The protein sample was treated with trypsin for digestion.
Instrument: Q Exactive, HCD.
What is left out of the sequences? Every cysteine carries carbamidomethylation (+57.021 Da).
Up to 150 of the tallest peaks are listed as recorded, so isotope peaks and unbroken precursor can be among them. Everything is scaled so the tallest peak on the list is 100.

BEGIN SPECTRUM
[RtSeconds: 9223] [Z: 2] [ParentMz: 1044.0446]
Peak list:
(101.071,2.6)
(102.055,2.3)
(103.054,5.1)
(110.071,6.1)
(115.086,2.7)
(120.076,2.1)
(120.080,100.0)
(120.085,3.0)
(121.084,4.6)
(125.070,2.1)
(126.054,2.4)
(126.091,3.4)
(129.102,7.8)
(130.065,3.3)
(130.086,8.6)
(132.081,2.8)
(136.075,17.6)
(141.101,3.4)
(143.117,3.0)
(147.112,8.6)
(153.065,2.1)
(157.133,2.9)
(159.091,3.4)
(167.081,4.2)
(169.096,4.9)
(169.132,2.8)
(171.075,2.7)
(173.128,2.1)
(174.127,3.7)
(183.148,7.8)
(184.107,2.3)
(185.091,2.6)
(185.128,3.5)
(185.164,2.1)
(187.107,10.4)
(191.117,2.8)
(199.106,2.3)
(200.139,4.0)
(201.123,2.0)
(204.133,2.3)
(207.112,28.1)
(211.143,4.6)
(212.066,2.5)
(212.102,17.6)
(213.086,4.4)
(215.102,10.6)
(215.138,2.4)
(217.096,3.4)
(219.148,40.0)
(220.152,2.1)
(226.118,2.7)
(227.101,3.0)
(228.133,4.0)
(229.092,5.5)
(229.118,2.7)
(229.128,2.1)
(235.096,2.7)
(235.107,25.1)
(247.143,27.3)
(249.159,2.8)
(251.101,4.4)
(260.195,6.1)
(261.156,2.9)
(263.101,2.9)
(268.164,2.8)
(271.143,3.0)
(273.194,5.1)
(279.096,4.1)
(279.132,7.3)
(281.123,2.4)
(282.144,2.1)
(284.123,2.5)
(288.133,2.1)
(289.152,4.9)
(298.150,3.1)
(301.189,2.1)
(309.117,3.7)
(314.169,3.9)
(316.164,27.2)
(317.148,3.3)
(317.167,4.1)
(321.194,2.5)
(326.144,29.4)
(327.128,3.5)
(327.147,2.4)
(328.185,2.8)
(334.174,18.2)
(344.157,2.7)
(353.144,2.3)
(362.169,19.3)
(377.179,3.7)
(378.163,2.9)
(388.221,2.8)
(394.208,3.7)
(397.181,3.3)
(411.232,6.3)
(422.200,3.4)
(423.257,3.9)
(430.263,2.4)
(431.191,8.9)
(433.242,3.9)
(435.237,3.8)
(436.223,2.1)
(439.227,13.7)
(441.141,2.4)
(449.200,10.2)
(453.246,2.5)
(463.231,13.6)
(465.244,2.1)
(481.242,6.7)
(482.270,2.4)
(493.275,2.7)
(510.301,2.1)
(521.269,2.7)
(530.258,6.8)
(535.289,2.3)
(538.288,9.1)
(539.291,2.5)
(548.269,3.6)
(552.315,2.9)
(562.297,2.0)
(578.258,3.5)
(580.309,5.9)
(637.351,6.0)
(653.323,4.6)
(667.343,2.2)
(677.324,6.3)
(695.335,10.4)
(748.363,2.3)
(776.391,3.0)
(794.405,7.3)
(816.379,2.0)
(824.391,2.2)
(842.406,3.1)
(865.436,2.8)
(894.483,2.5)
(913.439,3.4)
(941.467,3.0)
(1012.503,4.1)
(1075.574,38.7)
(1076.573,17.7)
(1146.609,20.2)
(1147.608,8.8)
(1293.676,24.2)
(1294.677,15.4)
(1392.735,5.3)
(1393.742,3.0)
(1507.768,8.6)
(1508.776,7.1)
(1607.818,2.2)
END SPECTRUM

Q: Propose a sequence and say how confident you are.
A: FVSFVDVFAPNNIVDYIK
Assignment confidence: 0.99

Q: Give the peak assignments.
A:
  120.080 Imm-F
  121.084 Imm-F isotope
  129.102 y1-H2O
  130.086 y1-NH3
  136.075 Imm-Y
  141.101 int. AP-CO
  147.112 y1
  169.096 int. AP
  184.107 int. PN-CO
  187.107 int. VS
  200.139 int. NI-CO
  207.112 int. SF-CO
  212.102 int. PN
  215.102 int. VD
  217.096 int. SF-H2O
  219.148 a2
  220.152 a2 isotope
  228.133 int. NI
  229.092 int. NN
  235.107 int. SF
  247.143 b2
  251.101 int. DY-CO
  260.195 y2
  279.096 int. DY
  314.169 int. VDV
  316.164 b3-H2O
  317.167 b3-H2O isotope
  326.144 int. PNN
  327.147 int. PNN isotope
  328.185 int. IVD
  334.174 b3
  362.169 int. FVD
  378.163 int. VDY
  397.181 int. APNN
  423.257 y3
  433.242 int. VSFV
  439.227 int. PNNI
  449.200 int. SFVD
  453.246 a4
  463.231 b4-H2O
  481.242 b4
  538.288 y4
  539.291 y4 isotope
  552.315 a5
  562.297 b5-H2O
  580.309 b5
  637.351 y5
  653.323 int. PNNIVD
  667.343 a6
  677.324 b6-H2O
  695.335 b6
  776.391 b7-H2O
  794.405 b7
  941.467 b8
  1012.503 b9
  1075.574 y9
  1076.573 y9 isotope
  1146.609 y10
  1147.608 y10 isotope
  1293.676 y11
  1294.677 y11 isotope
  1392.735 y12
  1393.742 y12 isotope
  1507.768 y13
  1508.776 y13 isotope

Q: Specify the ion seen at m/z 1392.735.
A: Peak at m/z 1392.735, assigned y12: the last 12 residues (VFAPNNIVDYIK), charge 1+.